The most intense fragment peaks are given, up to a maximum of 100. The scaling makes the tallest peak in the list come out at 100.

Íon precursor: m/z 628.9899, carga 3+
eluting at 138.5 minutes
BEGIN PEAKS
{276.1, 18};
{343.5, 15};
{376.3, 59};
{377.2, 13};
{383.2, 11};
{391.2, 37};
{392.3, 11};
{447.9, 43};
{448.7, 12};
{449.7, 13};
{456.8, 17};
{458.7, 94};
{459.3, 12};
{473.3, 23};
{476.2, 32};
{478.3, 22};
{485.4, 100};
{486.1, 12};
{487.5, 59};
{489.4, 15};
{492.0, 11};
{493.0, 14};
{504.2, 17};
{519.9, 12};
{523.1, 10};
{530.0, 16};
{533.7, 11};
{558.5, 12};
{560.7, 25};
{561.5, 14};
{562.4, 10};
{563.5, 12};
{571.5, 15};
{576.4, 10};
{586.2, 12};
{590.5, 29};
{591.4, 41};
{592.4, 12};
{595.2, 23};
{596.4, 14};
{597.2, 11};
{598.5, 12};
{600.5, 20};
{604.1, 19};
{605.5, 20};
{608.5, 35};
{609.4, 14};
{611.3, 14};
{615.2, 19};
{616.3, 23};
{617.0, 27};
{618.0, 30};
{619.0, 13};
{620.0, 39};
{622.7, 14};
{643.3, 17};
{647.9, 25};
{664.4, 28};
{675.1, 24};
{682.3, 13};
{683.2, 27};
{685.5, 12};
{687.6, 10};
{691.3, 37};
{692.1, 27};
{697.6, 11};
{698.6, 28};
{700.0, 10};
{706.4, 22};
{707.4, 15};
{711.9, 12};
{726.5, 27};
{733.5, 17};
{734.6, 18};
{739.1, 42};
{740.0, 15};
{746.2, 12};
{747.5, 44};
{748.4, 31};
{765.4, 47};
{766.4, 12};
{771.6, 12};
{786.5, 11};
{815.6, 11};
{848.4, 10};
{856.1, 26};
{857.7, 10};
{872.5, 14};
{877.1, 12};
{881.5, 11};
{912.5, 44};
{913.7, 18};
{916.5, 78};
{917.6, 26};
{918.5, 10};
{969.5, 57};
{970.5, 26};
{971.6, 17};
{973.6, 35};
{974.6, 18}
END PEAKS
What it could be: {"(+229.16)-DFTATFGPLDSLN(+0.98)TR": 0.95}
PTMs: a TMT 6/10/11-plex tag on the N-terminus and deamidation on N13 | Elemental formula: C81[13C]4H130N19[15N]O28 | Theoretical neutral mass: 1883.9468 Da | Matched intensity: 42% | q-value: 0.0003 | Protein match: Pyruvate carboxylase, mitochondrial (PC, P11498) | Precursor neutral mass: 1883.948 Da
Annotated peaks: 485.4 b7(2+); 458.7 y8(2+); 916.5 y8; 487.5 y9(2+); 969.5 b7; 765.4 b5; 912.5 b6; 739.1 b12-H2O(2+); 591.4 y5; 391.2 y3; 691.3 b11(2+); 973.6 y9; 590.5 b9(2+); 664.4 b4; 856.1 b14(2+); 970.5 b7 M+1; 917.6 y8 M+1; 647.9 b10(2+); 706.4 y6; 276.1 y2; 974.6 y9 M+1; 611.3 y11(2+); 592.4 y5 M+1; 766.4 b5 M+1; 697.6 y13(2+); 392.3 y3 M+1

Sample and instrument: The sample was obtained from Homo sapiens. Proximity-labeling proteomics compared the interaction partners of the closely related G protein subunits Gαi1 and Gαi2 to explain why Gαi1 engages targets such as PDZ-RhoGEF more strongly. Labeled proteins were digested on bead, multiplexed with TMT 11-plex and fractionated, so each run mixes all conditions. enzyme=trypsin. Acquisition details: instrument Orbitrap Fusion, fragmentation CID. Fragments were measured at unit resolution, so match them within 0.5 m/z.